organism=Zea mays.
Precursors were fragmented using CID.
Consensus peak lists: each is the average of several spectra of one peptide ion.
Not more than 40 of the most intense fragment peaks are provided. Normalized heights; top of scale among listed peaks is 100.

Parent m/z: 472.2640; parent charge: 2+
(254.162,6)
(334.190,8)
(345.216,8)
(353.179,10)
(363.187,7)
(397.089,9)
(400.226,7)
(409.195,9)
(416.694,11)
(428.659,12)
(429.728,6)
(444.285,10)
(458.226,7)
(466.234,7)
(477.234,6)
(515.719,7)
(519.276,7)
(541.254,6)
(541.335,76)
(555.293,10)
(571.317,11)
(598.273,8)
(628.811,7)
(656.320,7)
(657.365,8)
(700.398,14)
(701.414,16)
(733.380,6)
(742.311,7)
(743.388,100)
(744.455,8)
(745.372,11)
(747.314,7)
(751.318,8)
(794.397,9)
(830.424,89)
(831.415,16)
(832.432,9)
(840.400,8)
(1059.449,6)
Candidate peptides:
1. LSSDPVGIR - near certain
Elemental formula: C40H70N12O14
Order taken from the database: S3-D4, I8-R9
Identified fragments: 743.388 -> y7 | 830.424 -> y8 | 541.335 -> y5 | 831.415 -> y8 isotope | 444.285 -> y4 | 345.216 -> y3 | 363.187 -> y7-18(2+) | 656.320 -> b7